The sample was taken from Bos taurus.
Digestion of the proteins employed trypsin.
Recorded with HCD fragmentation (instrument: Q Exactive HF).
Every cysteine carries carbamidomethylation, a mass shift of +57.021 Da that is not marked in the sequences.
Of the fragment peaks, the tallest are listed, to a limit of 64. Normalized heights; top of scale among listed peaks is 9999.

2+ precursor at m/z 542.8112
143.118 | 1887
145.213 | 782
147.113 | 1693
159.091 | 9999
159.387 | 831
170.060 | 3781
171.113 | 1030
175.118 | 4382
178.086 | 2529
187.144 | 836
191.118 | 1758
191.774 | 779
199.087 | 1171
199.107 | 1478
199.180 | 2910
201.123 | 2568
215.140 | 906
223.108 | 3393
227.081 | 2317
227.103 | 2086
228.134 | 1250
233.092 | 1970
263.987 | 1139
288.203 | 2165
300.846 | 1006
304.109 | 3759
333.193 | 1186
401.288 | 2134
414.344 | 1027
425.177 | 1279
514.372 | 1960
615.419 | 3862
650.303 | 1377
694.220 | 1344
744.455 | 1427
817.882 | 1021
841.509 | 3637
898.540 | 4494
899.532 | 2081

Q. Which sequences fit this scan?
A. WGPETLLLR
Estimated probability: 99%
Alternative assignments: none close

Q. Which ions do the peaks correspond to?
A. 159.091 (imm. W) | 898.540 (y8) | 175.118 (y1) | 615.419 (y5) | 841.509 (y7) | 288.203 (y2) | 401.288 (y3) | 514.372 (y4) | 744.455 (y6)

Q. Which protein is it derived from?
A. Lysosomal alpha-mannosidase (MAN2B1, Q29451), residues 897 to 905.

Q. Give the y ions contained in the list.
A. y1, y2, y3, y4, y5, y6, y7 and y8.

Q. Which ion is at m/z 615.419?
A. The peak at m/z 615.419 is y5: the last 5 residues (TLLLR), charge 1+.

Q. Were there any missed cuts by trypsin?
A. There are none.